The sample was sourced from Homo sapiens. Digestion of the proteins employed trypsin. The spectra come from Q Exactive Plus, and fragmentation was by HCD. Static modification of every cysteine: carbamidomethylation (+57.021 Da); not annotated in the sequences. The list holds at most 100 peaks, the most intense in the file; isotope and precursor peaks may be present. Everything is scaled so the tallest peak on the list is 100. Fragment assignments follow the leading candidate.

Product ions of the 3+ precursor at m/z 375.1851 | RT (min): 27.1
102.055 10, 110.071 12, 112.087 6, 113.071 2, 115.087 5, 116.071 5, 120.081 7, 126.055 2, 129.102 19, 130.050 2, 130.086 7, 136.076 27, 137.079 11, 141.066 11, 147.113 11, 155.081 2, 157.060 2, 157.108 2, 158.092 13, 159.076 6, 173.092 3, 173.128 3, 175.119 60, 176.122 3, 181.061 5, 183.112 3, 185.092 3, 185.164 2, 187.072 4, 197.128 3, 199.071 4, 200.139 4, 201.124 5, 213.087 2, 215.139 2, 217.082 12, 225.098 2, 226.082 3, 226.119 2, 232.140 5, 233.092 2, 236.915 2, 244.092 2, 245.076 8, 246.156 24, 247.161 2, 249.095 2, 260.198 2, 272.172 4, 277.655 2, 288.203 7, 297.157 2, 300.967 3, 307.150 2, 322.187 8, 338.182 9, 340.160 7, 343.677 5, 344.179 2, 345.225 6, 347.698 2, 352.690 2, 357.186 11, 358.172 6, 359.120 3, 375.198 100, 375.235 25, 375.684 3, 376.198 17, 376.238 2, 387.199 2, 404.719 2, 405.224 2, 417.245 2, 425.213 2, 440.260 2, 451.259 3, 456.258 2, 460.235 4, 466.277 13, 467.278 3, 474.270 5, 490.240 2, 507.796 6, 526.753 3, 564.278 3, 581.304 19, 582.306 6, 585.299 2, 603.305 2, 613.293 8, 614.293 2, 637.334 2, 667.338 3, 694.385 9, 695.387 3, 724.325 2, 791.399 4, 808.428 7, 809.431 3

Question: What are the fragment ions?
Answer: 175.119 (y1), 136.076 (imm(Y)), 581.304 (y4), 158.092 (y1-NH3), 466.277 (y3), 102.055 (imm(E)), 694.385 (y5), 338.182 (y2), 808.428 (y6), 582.306 (y4 iso1), 112.087 (imm(R-NH3)), 159.076 (a2), 187.072 (b2), 791.399 (y6-NH3), 460.235 (y7-H2O²⁺), 695.387 (y5 iso1), 359.120 (internal-DEN), 809.431 (y6 iso1), 176.122 (y1 iso1), 467.278 (y3 iso1), 526.753 (y8²⁺), 564.278 (y4-NH3), 157.108 (y1-H2O), 404.719 (y6²⁺), 347.698 (y5²⁺), 405.224 (y6²⁺ iso1)

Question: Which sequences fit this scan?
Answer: ADENIDKYR
Conf.: high

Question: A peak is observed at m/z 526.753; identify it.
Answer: The peak at m/z 526.753 belongs to y8²⁺, i.e. the last 8 residues (DENIDKYR), charge 2+.

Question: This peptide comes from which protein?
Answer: Chimeric ERCC6-PGBD3 protein (ERCC6, P0DP91), residues 934 to 942; the same sequence is also encoded elsewhere (other genes: 1).

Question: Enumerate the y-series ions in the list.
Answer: y1, y2, y3, y4, y5, y6 and y8.